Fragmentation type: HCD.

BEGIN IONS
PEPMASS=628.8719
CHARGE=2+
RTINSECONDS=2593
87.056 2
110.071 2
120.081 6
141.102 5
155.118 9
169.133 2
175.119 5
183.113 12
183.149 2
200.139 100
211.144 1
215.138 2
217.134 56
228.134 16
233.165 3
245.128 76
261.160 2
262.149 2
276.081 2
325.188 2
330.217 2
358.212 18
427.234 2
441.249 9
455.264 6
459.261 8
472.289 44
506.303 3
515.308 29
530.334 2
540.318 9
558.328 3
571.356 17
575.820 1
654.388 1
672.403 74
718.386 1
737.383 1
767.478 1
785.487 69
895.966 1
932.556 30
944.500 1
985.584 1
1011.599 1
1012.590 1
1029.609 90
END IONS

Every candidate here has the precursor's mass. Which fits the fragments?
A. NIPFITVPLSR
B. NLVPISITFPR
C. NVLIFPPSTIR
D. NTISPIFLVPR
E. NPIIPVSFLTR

Result: A, NIPFITVPLSR.

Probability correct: 99%
Explained peaks: y(1) (175.119) | y(2) (262.149) | y(4) (472.289) | y(5) (571.356) | y(6) (672.403) | y(7) (785.487) | y(8) (932.556) | y(9) (1029.609) | y(9)++ (515.308) | b(2) (228.134) | b(3) (325.188) | y(3)-NH3 (358.212) | y(4)-NH3 (455.264) | y(6)-H2O (654.388) | y(7)-H2O (767.478) | y(9)-H2O (1011.599) | y(9)-NH3 (1012.590) | y(9)-H2O++ (506.303) | a(1) (87.056) | a(2) (200.139) | IP-CO internal (183.149) | IP internal (211.144) | IT internal (215.138) | PF-CO internal (217.134) | FI-CO internal (233.165) | PF internal (245.128) | FI internal (261.160) | PFIT internal (459.261) | PFITV internal (558.328) | imm F (120.081)